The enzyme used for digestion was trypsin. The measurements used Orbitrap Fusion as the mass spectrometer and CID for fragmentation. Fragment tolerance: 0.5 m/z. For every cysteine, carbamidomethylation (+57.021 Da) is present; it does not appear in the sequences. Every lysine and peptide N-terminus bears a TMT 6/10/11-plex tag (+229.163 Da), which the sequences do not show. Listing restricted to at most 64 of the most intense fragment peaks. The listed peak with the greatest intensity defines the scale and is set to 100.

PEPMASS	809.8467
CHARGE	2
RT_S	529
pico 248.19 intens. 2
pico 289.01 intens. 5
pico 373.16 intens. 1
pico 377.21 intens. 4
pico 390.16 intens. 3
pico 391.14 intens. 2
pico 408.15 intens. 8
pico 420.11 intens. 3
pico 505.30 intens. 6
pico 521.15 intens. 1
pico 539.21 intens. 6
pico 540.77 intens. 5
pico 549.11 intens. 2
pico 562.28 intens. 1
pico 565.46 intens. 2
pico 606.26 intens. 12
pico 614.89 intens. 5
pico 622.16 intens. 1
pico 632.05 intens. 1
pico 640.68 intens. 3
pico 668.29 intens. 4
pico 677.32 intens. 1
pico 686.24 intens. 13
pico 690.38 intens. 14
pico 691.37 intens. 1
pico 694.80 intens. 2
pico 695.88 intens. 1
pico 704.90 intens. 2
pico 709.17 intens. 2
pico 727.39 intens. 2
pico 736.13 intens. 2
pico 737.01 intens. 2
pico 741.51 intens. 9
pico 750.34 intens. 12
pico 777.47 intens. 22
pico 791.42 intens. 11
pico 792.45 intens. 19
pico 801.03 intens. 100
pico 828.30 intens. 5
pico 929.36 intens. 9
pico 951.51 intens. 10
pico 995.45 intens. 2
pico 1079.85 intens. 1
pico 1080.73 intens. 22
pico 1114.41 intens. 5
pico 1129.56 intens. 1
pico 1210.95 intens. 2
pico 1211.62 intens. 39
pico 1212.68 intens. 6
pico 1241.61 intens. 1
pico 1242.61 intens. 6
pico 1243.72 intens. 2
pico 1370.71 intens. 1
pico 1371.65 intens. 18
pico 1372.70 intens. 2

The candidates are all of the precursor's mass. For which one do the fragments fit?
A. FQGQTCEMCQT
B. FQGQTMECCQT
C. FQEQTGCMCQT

Select A (FQGQTCEMCQT).

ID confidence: 99%
Fragment matches: 248.19: y2; 408.15: y3; 539.21: y4; 668.29: y5; 828.30: y6; 929.36: y7; 1114.41: y9; 1242.61: y10; 377.21: b1; 505.30: b2; 690.38: b4; 791.42: b5; 951.51: b6; 1211.62: b8; 1371.65: b9; 390.16: y3-H2O; 801.03: precursor-H2O++; 691.37: b4 iso1; 1212.68: b8 iso1; 1243.72: y10 iso1; 1372.70: b9 iso1